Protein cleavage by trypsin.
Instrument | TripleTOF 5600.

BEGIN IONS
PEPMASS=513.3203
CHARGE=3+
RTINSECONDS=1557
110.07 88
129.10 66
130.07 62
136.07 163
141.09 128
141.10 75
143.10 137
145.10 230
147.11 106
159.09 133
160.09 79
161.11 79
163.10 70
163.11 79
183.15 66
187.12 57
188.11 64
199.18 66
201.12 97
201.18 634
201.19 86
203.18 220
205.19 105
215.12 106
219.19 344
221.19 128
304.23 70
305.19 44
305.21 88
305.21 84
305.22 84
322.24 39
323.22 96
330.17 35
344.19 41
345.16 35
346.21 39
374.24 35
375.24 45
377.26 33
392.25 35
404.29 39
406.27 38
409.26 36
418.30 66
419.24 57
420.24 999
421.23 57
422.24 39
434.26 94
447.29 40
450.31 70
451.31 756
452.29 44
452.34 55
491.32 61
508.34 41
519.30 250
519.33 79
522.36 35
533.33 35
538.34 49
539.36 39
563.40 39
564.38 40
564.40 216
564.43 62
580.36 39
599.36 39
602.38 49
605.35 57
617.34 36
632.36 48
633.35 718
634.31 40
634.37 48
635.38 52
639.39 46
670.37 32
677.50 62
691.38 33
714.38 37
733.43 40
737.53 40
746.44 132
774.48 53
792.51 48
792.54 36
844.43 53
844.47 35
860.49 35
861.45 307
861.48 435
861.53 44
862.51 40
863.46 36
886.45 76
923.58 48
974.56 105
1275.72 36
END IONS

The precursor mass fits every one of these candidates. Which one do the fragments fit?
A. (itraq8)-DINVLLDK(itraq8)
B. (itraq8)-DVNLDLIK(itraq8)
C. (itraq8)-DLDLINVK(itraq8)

B ((itraq8)-DVNLDLIK(itraq8)). Matches (b and y ions) = 5 for A, 10 for B and 3 for C.

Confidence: 0.99
Fragment annotation: 392.25 is a(1) | 420.24 is b(1) | 451.31 is y(1) | 491.32 is a(2) | 519.30 is b(2) | 564.40 is y(2) | 605.35 is a(3) | 633.35 is b(3) | 677.50 is y(3) | 746.44 is b(4) | 792.51 is y(4) | 844.43 is b(5)-NH3 | 861.45 is b(5) | 974.56 is b(6)